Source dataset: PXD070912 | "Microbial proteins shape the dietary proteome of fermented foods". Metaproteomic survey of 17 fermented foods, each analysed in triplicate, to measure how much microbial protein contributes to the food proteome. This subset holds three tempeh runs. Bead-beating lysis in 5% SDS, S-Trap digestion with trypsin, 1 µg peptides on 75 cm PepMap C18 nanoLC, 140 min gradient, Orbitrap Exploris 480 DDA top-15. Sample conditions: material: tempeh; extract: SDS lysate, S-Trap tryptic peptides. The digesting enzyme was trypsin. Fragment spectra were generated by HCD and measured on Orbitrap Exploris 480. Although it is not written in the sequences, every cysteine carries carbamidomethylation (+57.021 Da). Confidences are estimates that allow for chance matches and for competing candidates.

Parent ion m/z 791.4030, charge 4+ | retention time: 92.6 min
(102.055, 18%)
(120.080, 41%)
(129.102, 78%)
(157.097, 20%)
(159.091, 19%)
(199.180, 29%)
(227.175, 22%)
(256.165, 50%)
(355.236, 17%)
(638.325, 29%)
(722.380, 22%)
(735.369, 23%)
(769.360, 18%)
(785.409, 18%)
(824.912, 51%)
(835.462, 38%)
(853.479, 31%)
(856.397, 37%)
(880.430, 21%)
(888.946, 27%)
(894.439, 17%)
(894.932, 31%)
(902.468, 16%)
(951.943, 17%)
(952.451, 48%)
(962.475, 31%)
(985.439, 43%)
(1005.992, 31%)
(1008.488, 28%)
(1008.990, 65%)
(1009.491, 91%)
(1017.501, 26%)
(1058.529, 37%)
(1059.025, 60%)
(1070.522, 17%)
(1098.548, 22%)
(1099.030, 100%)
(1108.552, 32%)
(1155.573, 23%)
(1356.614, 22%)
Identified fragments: 735.369 is y7 | 824.912 is y16²⁺ | 888.946 is y17²⁺ | 962.475 is y18²⁺ | 1005.992 is y19²⁺ | 1070.522 is y20²⁺ | 1099.030 is y21²⁺ | 1155.573 is y22²⁺ | 853.479 is b8 | 129.102 is y1-H2O | 880.430 is y17-NH3²⁺ | 722.380 is b7-H2O | 835.462 is b8-H2O | 102.055 is a1 | 120.080 is F immonium
Peptide: EQKPLGSIIGESFQGVQEKGSEVMASIGEK - good, 90%
Modified residues: none
Calculated mass: 3161.5914 Da
Precursor error: -2.7 ppm
Backbone bonds with an ion: 8 of 29
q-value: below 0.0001
Precursor neutral mass: 3161.583 Da